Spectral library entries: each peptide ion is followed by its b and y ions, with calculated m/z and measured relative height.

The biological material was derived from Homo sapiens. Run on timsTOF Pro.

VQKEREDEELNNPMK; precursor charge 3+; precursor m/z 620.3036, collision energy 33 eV
- 375.206	62 = y3
- 443.225	70 = b7++
- 603.292	40 = y5
- 685.831	76 = b11++
- 687.820	49 = y11++
- 716.376	42 = y6
- 742.852	67 = b12++
- 752.341	42 = y12++
- 816.388	65 = y13++
- 880.418	100 = y14++
- 1089.488	30 = y9

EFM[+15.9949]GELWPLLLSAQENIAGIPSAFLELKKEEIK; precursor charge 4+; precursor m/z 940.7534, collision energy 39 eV
- 481.175	42 = b4
- 766.440	75 = y13++
- 774.472	44 = y6
- 822.982	58 = y14++
- 851.493	37 = y15++
- 887.011	100 = y16++
- 887.556	58 = y7
- 909.381	49 = b7
- 1000.575	55 = y18++
- 1065.096	62 = y19++
- 1119.518	37 = b9
- 1129.126	18 = y20++
- 1164.644	32 = y21++
- 1276.751	41 = y10

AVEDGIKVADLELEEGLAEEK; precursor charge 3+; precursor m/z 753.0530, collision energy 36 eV
- 276.155	39 = y2
- 405.198	33 = y3
- 472.204	53 = b5
- 476.235	55 = y4
- 499.761	66 = b10++
- 585.288	38 = b6
- 589.319	41 = y5
- 620.825	78 = b12++
- 646.341	47 = y6
- 677.367	56 = b13++
- 713.383	52 = b7
- 775.383	100 = y7
- 806.409	47 = b15++
- 812.451	32 = b8
- 836.936	65 = y15++
- 904.426	51 = y8
- 921.988	50 = y17++
- 979.502	52 = y18++
- 998.515	35 = b10
- 1017.510	80 = y9
- 1044.023	48 = y19++
- 1111.599	30 = b11
- 1240.642	30 = b12
- 1668.833	12 = b16

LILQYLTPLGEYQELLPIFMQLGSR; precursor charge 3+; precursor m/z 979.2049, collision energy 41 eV
- 432.257	66 = y4
- 468.318	70 = b4
- 524.784	100 = y9++
- 560.315	58 = y5
- 581.326	49 = y10++
- 631.381	80 = b5
- 691.356	51 = y6
- 744.465	62 = b6
- 838.424	69 = y7
- 845.513	66 = b7
- 951.508	51 = y8
- 1046.051	95 = y18++
- 1048.561	76 = y9
- 1055.650	66 = b9
- 1161.645	30 = y10
- 1241.714	20 = b11

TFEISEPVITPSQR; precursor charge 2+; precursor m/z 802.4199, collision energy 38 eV
- 249.123	67 = b2
- 303.178	73 = y2
- 378.166	82 = b3
- 487.262	65 = y4
- 491.250	41 = b4
- 578.282	100 = b5
- 588.310	56 = y5
- 701.394	66 = y6
- 707.325	44 = b6
- 800.462	26 = y7
- 897.515	51 = y8
- 1026.558	37 = y9
- 1113.590	47 = y10
- 1117.578	64 = b10
- 1226.674	50 = y11

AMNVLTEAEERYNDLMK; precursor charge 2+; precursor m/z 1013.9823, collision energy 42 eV
- 416.196	59 = b4
- 506.264	67 = y4
- 620.307	50 = y5
- 759.371	39 = b7
- 783.371	95 = y6
- 1268.594	100 = y10

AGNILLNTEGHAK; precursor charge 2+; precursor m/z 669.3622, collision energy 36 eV
- 243.109	73 = b3
- 355.209	65 = y3
- 356.193	69 = b4
- 412.230	55 = y4
- 469.277	44 = b5
- 541.273	61 = y5
- 582.361	64 = b6
- 642.321	48 = y6
- 696.404	80 = b7
- 756.363	100 = y7
- 869.448	45 = y8
- 982.532	69 = y9
- 983.516	20 = b10
- 1191.612	16 = b12

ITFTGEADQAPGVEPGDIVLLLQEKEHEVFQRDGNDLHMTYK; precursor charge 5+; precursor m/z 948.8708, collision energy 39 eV
- 463.255	58 = b4
- 649.319	38 = b6
- 720.356	49 = b7
- 835.383	28 = b8
- 963.442	41 = b9
- 995.465	11 = y16++
- 1034.479	28 = b10
- 1188.553	100 = b12
- 1252.585	42 = y20++
- 1422.211	5 = y23++